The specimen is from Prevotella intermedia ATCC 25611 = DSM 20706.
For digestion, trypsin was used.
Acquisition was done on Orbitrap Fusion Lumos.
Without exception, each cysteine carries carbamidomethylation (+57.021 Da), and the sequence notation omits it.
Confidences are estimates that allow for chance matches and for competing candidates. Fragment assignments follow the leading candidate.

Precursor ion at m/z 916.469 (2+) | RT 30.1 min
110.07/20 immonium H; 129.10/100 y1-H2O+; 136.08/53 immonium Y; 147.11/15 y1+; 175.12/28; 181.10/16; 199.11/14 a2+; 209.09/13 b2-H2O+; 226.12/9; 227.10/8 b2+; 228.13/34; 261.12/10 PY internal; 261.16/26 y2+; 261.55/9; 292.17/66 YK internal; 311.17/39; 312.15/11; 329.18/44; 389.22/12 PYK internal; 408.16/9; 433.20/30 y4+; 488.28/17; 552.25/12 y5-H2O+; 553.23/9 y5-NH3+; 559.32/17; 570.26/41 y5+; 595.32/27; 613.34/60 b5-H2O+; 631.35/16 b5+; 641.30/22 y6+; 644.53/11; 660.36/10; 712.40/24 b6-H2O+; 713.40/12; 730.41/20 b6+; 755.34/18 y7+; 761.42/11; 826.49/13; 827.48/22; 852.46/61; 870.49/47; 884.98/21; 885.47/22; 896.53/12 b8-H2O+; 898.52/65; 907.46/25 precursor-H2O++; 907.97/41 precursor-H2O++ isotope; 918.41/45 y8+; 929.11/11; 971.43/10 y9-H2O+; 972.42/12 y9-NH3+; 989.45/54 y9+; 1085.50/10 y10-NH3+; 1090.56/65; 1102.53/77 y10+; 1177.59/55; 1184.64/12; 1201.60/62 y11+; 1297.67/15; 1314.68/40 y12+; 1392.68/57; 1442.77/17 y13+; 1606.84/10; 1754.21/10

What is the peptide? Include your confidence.
EPYKLVLAYNAHGDNK [99%]

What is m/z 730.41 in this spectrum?
m/z 730.41 is b6+: the first 6 residues (EPYKLV), charge 1+.

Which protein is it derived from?
NigD-like protein (CTM50_07510, A0A2D3NBV4), residues 207 to 222; it is shared, with other genes numbering 2.